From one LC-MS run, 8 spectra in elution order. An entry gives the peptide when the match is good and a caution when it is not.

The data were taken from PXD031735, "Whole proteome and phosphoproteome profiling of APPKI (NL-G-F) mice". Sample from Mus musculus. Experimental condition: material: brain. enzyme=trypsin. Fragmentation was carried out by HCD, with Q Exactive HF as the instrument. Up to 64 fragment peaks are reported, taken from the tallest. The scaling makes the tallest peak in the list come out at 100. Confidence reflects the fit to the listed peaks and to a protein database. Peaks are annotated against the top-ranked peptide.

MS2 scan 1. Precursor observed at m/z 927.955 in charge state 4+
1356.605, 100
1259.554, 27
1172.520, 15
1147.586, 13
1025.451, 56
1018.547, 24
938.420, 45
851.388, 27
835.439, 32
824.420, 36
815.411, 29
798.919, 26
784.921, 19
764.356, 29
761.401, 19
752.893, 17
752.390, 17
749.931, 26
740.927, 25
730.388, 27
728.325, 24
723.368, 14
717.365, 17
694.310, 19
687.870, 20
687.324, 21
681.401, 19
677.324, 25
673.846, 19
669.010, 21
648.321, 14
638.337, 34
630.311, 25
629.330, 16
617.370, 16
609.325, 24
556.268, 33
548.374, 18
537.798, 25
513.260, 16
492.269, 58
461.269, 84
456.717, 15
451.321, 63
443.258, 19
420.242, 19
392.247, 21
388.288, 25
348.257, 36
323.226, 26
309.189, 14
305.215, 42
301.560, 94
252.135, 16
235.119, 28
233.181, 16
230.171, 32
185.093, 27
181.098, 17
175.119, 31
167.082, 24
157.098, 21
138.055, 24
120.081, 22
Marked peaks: y1 (175.119) | y5^2+ (252.135) | y7 (677.324) | y8 (764.356) | y9 (851.388) | y10 (938.420) | y11 (1025.451) | y12 (1172.520) | y13 (1259.554) | y14 (1356.605) | b1 (392.247) | b5^2+ (609.325) | b6^2+ (673.846) | b7^2+ (730.388) | b8^2+ (798.919) | b14^3+ (723.368) | b2-H3PO4 (461.269) | b7-H3PO4^2+ (681.401) | b8-H3PO4^2+ (749.931) | F immonium (120.081) | whole tag (305.215)
Candidates:
- [+304.2071]-SS[+79.9663]PK[+304.2071]EELHPTASSQLAPSFSSSSSSSSGPR picked at isotope +1, leaning
- [+304.2071]-SS[+79.9663]PK[+304.2071]EELHPTASSQ[+0.9840]LAPSFSSSSSSSSGPR, doubtful
Deamidation and a 13C precursor both add about 1 Da.
Protein: Signal-induced proliferation-associated 1-like protein 1 (Sipa1l1, Q8C0T5)
Precursor neutral mass: 3707.791 Da (M+1 peak)

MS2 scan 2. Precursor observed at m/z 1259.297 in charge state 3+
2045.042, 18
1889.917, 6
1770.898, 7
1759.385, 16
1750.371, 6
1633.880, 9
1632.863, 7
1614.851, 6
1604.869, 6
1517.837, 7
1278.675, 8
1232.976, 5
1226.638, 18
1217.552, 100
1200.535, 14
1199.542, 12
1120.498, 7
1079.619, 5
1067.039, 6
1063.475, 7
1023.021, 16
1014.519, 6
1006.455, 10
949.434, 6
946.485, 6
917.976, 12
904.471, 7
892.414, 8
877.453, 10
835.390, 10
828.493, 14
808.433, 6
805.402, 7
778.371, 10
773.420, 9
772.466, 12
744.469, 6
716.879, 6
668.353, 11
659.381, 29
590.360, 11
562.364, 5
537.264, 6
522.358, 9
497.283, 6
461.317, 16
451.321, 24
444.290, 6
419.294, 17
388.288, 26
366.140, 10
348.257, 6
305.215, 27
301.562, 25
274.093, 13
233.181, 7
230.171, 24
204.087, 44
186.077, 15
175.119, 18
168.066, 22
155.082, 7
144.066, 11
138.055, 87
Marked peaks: y1 (175.119) | y5 (537.264) | y8 (778.371) | y9 (835.390) | y10 (892.414) | y11 (949.434) | y12 (1006.455) | y13 (1063.475) | y14 (1120.498) | y15 (1217.552) | y21 (2045.042) | y21^2+ (1023.021) | b1 (461.317) | b2 (590.360) | y15-H2O (1199.542) | y15-NH3 (1200.535) | b3-H3PO4 (659.381) | b4-H3PO4 (772.466) | b9-H3PO4 (1278.675) | b10-H3PO4^2+ (668.353) | b11-H3PO4^2+ (716.879) | b12-H3PO4^2+ (773.420) | b13-H3PO4 (1632.863) | b18-H3PO4^2+ (1014.519) | a2 (562.364) | internal PGGPSK[+304.2071] (828.493) | whole tag (305.215) | b13-H3PO4 isotope (1633.880)
Candidates:
- [+304.2071]-RES[+79.9663]LTSFGNGPLSPGGPSK[+304.2071]PGGGGGGPGSSSTSR picked at isotope +1, leaning
- [+304.2071]-RESLT[+79.9663]SFGNGPLSPGGPSK[+304.2071]PGGGGGGPGSSSTSR picked at isotope +1, doubtful
- [+304.2071]-RESLTS[+79.9663]FGNGPLSPGGPSK[+304.2071]PGGGGGGPGSSSTSR picked at isotope +1, doubtful
Too few site-determining ions to place the modification firmly.
Protein: Inositol 1,4,5-trisphosphate-gated calcium channel ITPR1 (Itpr1, P11881)
Precursor neutral mass: 3774.869 Da (M+1 peak)

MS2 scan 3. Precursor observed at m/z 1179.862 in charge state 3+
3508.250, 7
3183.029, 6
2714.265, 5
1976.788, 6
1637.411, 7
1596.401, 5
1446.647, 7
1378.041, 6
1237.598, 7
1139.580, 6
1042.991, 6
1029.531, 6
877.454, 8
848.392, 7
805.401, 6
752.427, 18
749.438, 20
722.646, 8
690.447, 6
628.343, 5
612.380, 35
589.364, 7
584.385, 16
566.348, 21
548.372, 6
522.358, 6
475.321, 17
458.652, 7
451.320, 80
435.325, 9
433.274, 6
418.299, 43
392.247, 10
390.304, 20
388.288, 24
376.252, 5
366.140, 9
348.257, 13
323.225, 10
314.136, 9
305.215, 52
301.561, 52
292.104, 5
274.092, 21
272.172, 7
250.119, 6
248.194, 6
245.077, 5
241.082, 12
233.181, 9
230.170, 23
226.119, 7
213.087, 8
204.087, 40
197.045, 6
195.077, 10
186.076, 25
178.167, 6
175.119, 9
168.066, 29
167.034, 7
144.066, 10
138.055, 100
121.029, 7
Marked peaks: y1 (451.320) | y2 (566.348) | y3 (752.427) | y5 (1029.531) | b1 (418.299) | b2 (475.321) | b3 (612.380) | b4 (749.438) | b8 (1139.580) | a1 (390.304) | a3 (584.385) | whole tag (305.215)
Candidates:
- [+304.2071]-IGHHSTSDDS[+79.9663]SAYRS[+79.9663]VDEVNYWDK[+304.2071] picked at isotope +1, doubtful
- [+304.2071]-IGHHSTSDDS[+79.9663]S[+79.9663]AYRSVDEVNYWDK[+304.2071] picked at isotope +1, doubtful
- [+304.2071]-IGHHSTSDDS[+79.9663]SAY[+79.9663]RSVDEVNYWDK[+304.2071] picked at isotope +1, doubtful
- [+304.2071]-IGHHSTSDDSS[+79.9663]AYRS[+79.9663]VDEVNYWDK[+304.2071] picked at isotope +1, doubtful
Too few site-determining ions to place the modification firmly.
Precursor neutral mass: 3536.564 Da (M+1 peak)

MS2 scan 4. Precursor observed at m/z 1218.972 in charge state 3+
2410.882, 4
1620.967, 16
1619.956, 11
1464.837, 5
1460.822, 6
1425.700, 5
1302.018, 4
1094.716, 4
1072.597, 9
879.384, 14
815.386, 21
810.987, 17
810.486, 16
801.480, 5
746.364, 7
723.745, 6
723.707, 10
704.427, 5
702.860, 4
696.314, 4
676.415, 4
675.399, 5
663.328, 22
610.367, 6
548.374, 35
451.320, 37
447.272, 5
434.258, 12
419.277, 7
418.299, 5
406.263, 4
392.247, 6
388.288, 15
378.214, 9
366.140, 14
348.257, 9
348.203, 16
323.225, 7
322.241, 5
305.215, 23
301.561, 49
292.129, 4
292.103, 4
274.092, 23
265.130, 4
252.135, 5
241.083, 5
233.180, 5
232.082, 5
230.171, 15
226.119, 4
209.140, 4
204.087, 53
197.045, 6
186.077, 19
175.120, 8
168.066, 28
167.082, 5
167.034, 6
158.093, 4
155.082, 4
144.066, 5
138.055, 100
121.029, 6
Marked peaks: y1 (451.320) | y2 (548.374) | y4 (1094.716) | y9 (1619.956) | y9^2+ (810.486) | b1 (434.258) | b3 (663.328) | y7-H2O^2+ (704.427) | y9-H2O^2+ (801.480) | b4-CH4SO (746.364) | b5-H3PO4 (879.384) | a1 (406.263) | internal PIH (348.203) | internal VPIH (447.272) | whole tag (305.215) | y9^2+ isotope (810.987) | y9 isotope (1620.967)
Candidates:
- [+304.2071]-ENDM[+15.9949]S[+79.9663]PSNNVVPIHVPPTTENK[+304.2071]PK[+304.2071] picked at isotope +2, leaning
- [+304.2071]-ENDM[+15.9949]SPS[+79.9663]NNVVPIHVPPTTENK[+304.2071]PK[+304.2071] picked at isotope +2, doubtful
Too few site-determining ions to place the modification firmly.
Protein: Ras-related protein Rab-11A (Rab11a, P62492)
Precursor neutral mass: 3653.894 Da (M+2 peak)

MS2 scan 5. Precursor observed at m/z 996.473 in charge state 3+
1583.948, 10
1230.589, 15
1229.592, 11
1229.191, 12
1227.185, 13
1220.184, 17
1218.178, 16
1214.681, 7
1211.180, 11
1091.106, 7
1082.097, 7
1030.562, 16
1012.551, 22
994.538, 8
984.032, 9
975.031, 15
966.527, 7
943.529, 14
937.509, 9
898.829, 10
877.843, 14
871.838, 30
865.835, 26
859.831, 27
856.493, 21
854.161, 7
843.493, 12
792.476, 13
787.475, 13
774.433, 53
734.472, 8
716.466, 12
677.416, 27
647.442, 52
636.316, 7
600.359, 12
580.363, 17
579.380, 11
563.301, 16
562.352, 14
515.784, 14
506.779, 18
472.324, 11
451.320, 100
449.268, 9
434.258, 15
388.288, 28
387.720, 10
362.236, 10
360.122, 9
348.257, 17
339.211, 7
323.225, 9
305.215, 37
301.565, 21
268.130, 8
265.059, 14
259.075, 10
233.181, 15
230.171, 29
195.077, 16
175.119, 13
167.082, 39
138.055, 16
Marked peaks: y1 (451.320) | y3 (647.442) | y4 (734.472) | b1 (362.236) | b2 (449.268) | b3 (562.352) | y4-H2O (716.466) | y7-NH3^2+ (563.301) | y12-H3PO4 (1583.948) | y12-H3PO4^2+ (792.476) | b5-H2O (787.475) | whole tag (305.215)
Candidates:
- [+304.2071]-GSLSRS[+79.9663]S[+79.9663]S[+79.9663]PVTELT[+79.9663]ARSPVK[+304.2071], doubtful
- [+304.2071]-GSLS[+79.9663]RSS[+79.9663]S[+79.9663]PVTELT[+79.9663]ARSPVK[+304.2071], doubtful
- [+304.2071]-GSLS[+79.9663]RS[+79.9663]SS[+79.9663]PVTELT[+79.9663]ARSPVK[+304.2071], doubtful
- [+304.2071]-GSLSRS[+79.9663]S[+79.9663]S[+79.9663]PVTELTARS[+79.9663]PVK[+304.2071], doubtful
Too few site-determining ions to place the modification firmly.
Precursor neutral mass: 2986.397 Da

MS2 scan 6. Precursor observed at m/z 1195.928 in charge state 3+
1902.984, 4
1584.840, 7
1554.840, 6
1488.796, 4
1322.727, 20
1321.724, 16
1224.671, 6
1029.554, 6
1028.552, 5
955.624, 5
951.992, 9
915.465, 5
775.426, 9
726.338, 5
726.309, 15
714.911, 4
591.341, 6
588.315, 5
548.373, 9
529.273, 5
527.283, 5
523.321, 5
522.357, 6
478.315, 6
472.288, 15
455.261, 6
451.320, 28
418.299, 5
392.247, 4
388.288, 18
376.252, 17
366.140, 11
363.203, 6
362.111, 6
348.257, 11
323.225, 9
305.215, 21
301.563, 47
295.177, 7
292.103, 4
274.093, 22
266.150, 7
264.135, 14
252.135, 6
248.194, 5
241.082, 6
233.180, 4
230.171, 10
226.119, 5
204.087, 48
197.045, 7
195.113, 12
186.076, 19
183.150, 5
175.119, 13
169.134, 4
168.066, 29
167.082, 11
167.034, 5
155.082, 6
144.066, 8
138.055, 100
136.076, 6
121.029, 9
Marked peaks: y1 (175.119) | y4 (472.288) | y8 (915.465) | y9 (1028.552) | y11 (1224.671) | y12 (1321.724) | b1 (376.252) | b2 (523.321) | b3 (955.624) | b3^2+ (478.315) | y4-NH3 (455.261) | y15-H3PO4 (1584.840) | a1 (348.257) | whole tag (305.215) | y9 isotope (1029.554) | y12 isotope (1322.727)
Candidates:
- [+304.2071]-AFK[+304.2071]PEETSSNSDPPS[+79.9663]PPVLNNSQPLSR picked at isotope +2, doubtful
- [+304.2071]-AFK[+304.2071]PEET[+79.9663]SSN[+0.9840]SDPPSPPVLNNSQPLSR picked at isotope +1, doubtful
- [+304.2071]-AFK[+304.2071]PEETSSNS[+79.9663]DPPSPPVLNNSQPLSR picked at isotope +2, doubtful
- [+304.2071]-AFK[+304.2071]PEETS[+79.9663]SNSDPPSPPVLNNSQPLSR picked at isotope +2, doubtful
Precursor neutral mass: 3584.762 Da (M+2 peak)

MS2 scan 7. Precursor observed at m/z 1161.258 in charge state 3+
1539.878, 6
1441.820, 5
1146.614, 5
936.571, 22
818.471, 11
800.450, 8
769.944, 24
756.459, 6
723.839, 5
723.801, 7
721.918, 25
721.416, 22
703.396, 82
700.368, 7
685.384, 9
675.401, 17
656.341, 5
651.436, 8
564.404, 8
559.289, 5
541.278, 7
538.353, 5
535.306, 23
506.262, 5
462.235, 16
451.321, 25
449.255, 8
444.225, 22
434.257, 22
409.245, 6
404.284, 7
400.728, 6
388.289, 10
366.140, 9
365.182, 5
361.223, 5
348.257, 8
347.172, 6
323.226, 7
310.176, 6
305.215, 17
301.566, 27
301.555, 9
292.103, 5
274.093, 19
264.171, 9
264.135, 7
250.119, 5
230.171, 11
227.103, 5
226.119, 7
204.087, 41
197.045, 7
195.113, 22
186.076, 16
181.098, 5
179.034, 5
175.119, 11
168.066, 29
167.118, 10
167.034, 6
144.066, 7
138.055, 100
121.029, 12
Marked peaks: y1 (451.321) | y2 (564.404) | y3 (651.436) | y6 (936.571) | b1 (434.257) | b2 (535.306) | b4 (703.396) | b5 (800.450) | y11-H3PO4 (1441.820) | y11-H3PO4^2+ (721.416) | y12-H3PO4^2+ (769.944) | y13-H3PO4^2+ (818.471) | b4-H2O (685.384) | a4 (675.401) | whole tag (305.215) | y11-H3PO4^2+ isotope (721.918)
Candidates:
- [+304.2071]-ETPAPPPST[+79.9663]PPPPPPPPPEIS[+79.9663]PSTSLK[+304.2071] picked at isotope +1, leaning
- [+304.2071]-ETPAPPPS[+79.9663]TPPPPPPPPPEIS[+79.9663]PSTSLK[+304.2071] picked at isotope +1, doubtful
Too few site-determining ions to place the modification firmly.
Protein: KN motif and ankyrin repeat domain-containing protein 4 (Kank4, Q6P9J5)
Precursor neutral mass: 3480.752 Da (M+1 peak)

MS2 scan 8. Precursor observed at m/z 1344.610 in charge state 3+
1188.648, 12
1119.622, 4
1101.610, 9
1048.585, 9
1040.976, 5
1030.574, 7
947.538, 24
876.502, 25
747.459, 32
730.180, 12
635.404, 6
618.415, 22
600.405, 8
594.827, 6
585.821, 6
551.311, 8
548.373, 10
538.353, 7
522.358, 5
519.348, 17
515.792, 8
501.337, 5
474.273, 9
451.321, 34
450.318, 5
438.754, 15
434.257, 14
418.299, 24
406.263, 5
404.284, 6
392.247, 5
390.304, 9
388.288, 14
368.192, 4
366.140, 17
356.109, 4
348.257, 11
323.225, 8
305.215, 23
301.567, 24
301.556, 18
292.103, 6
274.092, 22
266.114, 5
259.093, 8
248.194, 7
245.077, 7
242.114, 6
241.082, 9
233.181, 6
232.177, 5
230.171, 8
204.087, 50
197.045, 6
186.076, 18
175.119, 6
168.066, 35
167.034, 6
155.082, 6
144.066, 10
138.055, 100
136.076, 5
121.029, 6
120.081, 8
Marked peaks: b1 (418.299) | b2 (519.348) | b3 (618.415) | b4 (747.459) | b5 (876.502) | b6 (947.538) | b7 (1048.585) | b8 (1119.622) | b2-H2O (501.337) | b3-H2O (600.405) | b7-H2O (1030.574) | b8-H2O (1101.610) | b9-H3PO4 (1188.648) | a1 (390.304) | whole tag (305.215)
Candidates:
- [+304.2071]-LTVEEATAS[+79.9663]VSEGGGLQGISMK[+304.2071]DSDEEDEEDD picked at isotope +1, tentative
- [+304.2071]-LTVEEAT[+79.9663]ASVSEGGGLQGISMK[+304.2071]DSDEEDEEDD picked at isotope +1, doubtful
- [+304.2071]-LTVEEATASVSEGGGLQGISMK[+304.2071]DS[+79.9663]DEEDEEDD picked at isotope +1, doubtful
- [+304.2071]-LTVEEATASVSEGGGLQGIS[+79.9663]MK[+304.2071]DSDEEDEEDD picked at isotope +1, doubtful
Too few site-determining ions to place the modification firmly.
Protein: Calcium-dependent secretion activator 1 (Cadps, Q80TJ1)
Precursor neutral mass: 4030.808 Da (M+1 peak)